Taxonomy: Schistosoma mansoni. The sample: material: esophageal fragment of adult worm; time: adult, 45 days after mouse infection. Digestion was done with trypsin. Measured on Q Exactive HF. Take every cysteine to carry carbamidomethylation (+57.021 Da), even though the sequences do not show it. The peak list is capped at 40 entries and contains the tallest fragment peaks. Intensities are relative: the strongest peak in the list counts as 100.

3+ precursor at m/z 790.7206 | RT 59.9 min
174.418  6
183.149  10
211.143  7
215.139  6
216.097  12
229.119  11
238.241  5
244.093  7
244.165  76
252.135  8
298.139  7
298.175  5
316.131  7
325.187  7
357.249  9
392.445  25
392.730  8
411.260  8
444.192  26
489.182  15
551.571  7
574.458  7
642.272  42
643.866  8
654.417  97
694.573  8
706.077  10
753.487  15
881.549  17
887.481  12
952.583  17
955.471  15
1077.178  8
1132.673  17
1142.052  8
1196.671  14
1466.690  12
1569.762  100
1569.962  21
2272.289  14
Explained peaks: y2 +PK = 244.165 | y3 +L = 357.249 | y6 +PTV = 654.417 | y7 +V = 753.487 | y8 +Q = 881.549 | y9 +A = 952.583 | y11 +PM(ox) = 1196.671 | b3 +(pyro)-QSV = 298.139 | b6 +ENT = 642.272 | y11-CH4SO = 1132.673 | internal LP-CO = 183.149 | internal LP = 211.143 | internal NT = 216.097 | internal VE = 229.119 | internal EN = 244.093 | internal VPT = 298.175 | internal PM(ox)A = 316.131 | internal QVP = 325.187 | internal PTVL = 411.260 | internal PM(ox)AQ = 444.192
Sequence: (pyro)-QSVENTSTQTDPM(ox)AQVPTVLPK
Est. probability: 0.90
Close rivals: none found
Molecular formula: C100H164N26O38S; Mass error: -0.9 ppm; Matched intensity: 57%; Backbone bonds with an ion: 9 of 21; Neutral mass: 2369.140 Da